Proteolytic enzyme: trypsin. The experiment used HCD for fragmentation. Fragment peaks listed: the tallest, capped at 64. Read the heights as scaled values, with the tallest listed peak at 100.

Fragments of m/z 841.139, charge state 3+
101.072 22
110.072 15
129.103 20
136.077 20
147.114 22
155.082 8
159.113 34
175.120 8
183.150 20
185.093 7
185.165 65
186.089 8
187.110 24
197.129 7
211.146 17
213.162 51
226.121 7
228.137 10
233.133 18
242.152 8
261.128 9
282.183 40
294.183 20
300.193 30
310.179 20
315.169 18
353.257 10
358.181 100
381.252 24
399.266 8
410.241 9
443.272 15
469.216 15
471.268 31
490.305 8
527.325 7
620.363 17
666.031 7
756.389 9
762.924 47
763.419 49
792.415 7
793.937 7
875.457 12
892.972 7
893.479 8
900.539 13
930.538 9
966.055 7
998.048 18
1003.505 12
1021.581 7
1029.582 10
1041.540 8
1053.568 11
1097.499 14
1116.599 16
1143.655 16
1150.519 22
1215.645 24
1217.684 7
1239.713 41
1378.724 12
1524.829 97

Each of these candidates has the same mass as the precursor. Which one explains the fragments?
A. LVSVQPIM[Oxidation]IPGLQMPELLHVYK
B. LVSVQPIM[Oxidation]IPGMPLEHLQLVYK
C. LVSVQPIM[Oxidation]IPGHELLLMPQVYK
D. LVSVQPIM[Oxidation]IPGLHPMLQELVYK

B
Matched b and y ions stand at 10 for A, 14 for B, 10 for C and 10 for D.

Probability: 99%
Fragment annotation:
- 101.072: imm. Q
- 110.072: imm. H
- 129.103: y1-H2O
- 136.077: imm. Y
- 147.114: y1
- 155.082: int(PG)
- 159.113: int(VS-CO)
- 183.150: int(PI-CO)
- 185.165: a2
- 187.110: int(VS)
- 211.146: int(PI)
- 213.162: b2
- 226.121: int(QP)
- 228.137: int(VQ)
- 233.133: int(IM[Oxidation]-CO)
- 242.152: int(LQ)
- 261.128: int(IM[Oxidation])
- 282.183: b3-H2O
- 300.193: b3
- 310.179: y2
- 315.169: int(SVQ)
- 358.181: int(PIM[Oxidation])
- 381.252: b4-H2O
- 399.266: b4
- 471.268: int(PIM[Oxidation]I)
- 527.325: b5
- 620.363: y10^2
- 762.924: y13^2
- 763.419: y13^2 isotope
- 892.972: y15^2
- 893.479: y15^2 isotope
- 900.539: y7
- 966.055: y17-CH4SO^2
- 998.048: y17^2
- 1029.582: y8
- 1053.568: y18-NH3^2
- 1239.713: y10
- 1524.829: y13